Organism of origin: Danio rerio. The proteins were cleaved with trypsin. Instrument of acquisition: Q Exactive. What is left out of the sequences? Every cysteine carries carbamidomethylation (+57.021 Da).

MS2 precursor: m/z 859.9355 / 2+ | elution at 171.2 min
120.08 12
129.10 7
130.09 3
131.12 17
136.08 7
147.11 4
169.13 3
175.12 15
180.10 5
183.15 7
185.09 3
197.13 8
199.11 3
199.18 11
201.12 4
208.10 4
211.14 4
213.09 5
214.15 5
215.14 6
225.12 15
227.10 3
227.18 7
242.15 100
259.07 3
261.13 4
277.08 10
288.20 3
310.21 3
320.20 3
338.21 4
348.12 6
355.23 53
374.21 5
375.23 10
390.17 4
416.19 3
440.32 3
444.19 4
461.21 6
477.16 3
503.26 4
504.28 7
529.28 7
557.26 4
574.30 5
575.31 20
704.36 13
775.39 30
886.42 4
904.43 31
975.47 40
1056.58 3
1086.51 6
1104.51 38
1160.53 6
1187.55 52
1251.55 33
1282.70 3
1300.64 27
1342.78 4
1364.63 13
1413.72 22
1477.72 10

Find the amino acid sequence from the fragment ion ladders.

A precursor at m/z 859.9355 with charge 2+ means a neutral mass of 1717.856 Da.

y ions: C-terminus first, starting mass water plus a proton (19.018):
y1 175.12: +156.10 = R
y2 288.20: +113.08 = L/I
y3 375.23: +87.03 = S
y4 504.28: +129.05 = E
y5 575.31: +71.03 = A
y6 704.36: +129.05 = E
y7 775.39: +71.03 = A
y8 904.43: +129.04 = E
y9 975.47: +71.04 = A
y10 1104.51: +129.04 = E
y11 1251.55: +147.04 = M(+15.99)
y12 1364.63: +113.08 = L/I
y13 1477.72: +113.09 = L/I
From the final y ion to the full peptide (MH+): 241.14 = a gap that could be L/I + Q

The b ladder begins at 1.007 (a proton) and is read from the N-terminus:
b2 242.15: +241.14 = a gap that could be L/I + Q
b3 355.23: +113.08 = L/I

Combined: [241.14]LLM(ox)EAEAEAESLR. These steps give only the mass of each gap. L stands for leucine or isoleucine, which have the same mass.

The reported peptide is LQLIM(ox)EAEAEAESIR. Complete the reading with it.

LQ weighs 241.143, for the gap of 241.14.
The peptide's calculated mass is 1717.856 Da.

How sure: very strong, 99%
Ion assignments: 242.15 = b2+, 355.23 = b3+, 1187.55 = y11-CH4SO+, 975.47 = y9+, 1104.51 = y10+, 1251.55 = y11+, 904.43 = y8+, 775.39 = y7+, 1300.64 = y12-CH4SO+, 1413.72 = y13-CH4SO+, 575.31 = y5+, 225.12 = b2-NH3+, 175.12 = y1+, 1364.63 = y12+, 704.36 = y6+, 199.18 = internal-LI-CO, 375.23 = y3+, 277.08 = internal-M(ox)E, 1477.72 = y13+, 504.28 = y4+, 227.18 = internal-LI, 1086.51 = y10-H2O+, 348.12 = internal-M(ox)EA, 374.21 = internal-LIM(ox), 214.15 = a2+, 390.17 = internal-IM(ox)E, 261.13 = internal-IM(ox), 886.42 = y8-H2O+, 338.21 = b3-NH3+, 201.12 = internal-SI, 259.07 = internal-M(ox)E-H2O, 477.16 = internal-M(ox)EAE, 288.20 = y2+